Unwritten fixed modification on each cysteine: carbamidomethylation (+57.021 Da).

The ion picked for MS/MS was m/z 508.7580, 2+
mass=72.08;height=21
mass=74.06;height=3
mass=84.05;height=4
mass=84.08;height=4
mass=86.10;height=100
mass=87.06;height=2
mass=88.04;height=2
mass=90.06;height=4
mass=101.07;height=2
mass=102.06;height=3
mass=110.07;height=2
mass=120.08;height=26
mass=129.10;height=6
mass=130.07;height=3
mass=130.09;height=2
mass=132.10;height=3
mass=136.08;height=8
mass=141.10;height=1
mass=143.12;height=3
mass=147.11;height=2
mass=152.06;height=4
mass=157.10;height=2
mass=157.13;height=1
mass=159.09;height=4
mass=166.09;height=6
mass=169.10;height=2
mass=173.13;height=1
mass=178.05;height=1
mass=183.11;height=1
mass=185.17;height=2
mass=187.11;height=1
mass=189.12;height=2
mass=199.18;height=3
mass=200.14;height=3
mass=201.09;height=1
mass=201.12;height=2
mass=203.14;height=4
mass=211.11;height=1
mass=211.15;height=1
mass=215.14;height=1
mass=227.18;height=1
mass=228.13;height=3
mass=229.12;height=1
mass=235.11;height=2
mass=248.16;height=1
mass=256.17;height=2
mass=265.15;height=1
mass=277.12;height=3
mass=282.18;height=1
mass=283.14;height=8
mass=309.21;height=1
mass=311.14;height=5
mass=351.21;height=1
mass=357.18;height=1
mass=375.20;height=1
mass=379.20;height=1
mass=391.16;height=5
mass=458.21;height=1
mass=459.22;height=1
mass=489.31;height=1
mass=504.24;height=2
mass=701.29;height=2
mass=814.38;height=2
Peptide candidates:
- FYFENLLA (prob. 35%)
- something unlisted (prob. 65%)
Ions assigned:
86.10: immonium L/I
120.08: immonium F
136.08: immonium Y
283.14: a2
311.14: b2
391.16: internal-FEN
84.05: immonium E-H2O
90.06: y1
203.14: y2
277.12: internal-FE
199.18: internal-LL-CO
228.13: internal-NL
102.06: immonium E
200.14: internal-NL-CO
87.06: immonium N
814.38: b6
701.29: b5
504.24: internal-FENL
458.21: b3
227.18: internal-LL
357.18: internal-ENL

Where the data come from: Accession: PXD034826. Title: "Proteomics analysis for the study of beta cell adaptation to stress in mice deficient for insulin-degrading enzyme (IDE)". Taxon: Mus musculus. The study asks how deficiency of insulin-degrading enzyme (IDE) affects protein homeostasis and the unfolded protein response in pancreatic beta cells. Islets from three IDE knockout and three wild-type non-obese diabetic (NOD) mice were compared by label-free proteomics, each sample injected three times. Sample conditions: strain: NOD; material: pancreatic islets. Digestion of the proteins employed trypsin. Instrument = timsTOF. Multiply charged fragments may be listed at their singly charged m/z, since the data were charge-deconvoluted.